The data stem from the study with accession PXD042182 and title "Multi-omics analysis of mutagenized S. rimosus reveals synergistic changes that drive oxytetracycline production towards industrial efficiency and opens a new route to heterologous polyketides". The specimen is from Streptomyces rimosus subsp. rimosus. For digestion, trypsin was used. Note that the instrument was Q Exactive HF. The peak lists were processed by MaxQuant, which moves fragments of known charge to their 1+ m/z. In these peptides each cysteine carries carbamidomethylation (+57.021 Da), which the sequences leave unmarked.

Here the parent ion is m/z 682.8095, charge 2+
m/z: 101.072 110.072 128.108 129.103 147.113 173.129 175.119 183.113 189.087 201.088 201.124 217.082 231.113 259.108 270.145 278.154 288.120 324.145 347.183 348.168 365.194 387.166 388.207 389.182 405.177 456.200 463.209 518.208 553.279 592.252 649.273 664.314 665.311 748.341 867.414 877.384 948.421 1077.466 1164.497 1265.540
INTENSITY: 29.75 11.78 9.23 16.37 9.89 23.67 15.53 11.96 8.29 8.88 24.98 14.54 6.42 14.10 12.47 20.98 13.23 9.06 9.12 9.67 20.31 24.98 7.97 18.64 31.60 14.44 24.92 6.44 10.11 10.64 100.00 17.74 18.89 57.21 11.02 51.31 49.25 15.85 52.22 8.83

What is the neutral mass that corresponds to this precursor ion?
Using (m/z − 1.00728) × 2, the mass is 1363.604 Da.

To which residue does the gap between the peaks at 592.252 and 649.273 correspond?
The spacing comes out at 57.021. That corresponds to glycine (G), residue mass 57.021.

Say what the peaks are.
173.129: a2, 175.119: y1, 183.113: b2-H2O, 189.087: internal TS, 201.088: internal EA, 201.124: b2, 217.082: internal SE, 270.145: b3-H2O, 288.120: internal SEA, 463.209: y4, 592.252: y5, 649.273: y6, 748.341: y7, 877.384: y8, 948.421: y9, 1077.466: y10, 1164.497: y11, 1265.540: y12

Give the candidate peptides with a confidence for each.
VTSEAEVGEGCAR, 99%